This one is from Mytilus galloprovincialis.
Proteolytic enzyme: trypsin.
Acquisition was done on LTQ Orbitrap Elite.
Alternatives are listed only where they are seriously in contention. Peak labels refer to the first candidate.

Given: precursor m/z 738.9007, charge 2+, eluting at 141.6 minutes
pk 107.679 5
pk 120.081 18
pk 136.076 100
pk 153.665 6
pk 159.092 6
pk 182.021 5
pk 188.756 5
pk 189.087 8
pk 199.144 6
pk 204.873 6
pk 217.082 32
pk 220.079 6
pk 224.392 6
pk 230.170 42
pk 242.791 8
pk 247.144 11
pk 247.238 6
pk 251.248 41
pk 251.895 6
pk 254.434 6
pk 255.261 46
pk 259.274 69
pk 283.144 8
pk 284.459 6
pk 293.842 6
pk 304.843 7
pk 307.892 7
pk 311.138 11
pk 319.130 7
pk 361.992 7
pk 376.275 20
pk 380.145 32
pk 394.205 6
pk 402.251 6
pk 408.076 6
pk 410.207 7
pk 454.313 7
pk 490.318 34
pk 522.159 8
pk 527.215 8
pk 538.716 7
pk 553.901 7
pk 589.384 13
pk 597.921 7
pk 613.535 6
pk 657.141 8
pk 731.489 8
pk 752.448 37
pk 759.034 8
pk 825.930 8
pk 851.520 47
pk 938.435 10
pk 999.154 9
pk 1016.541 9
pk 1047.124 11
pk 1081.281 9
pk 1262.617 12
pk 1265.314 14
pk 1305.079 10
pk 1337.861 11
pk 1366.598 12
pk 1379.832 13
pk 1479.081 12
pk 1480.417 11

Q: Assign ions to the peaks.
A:
y1: 376.275
y2: 490.318
y3: 589.384
y4: 752.448
y5: 851.520
b2: 217.082
b3: 380.145
b4: 527.215
a2: 189.087
YFV internal: 410.207
immonium F: 120.081
immonium Y: 136.076
whole tag: 230.170

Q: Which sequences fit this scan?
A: {"TDYFVVYVNK(+229.16)": "99%"}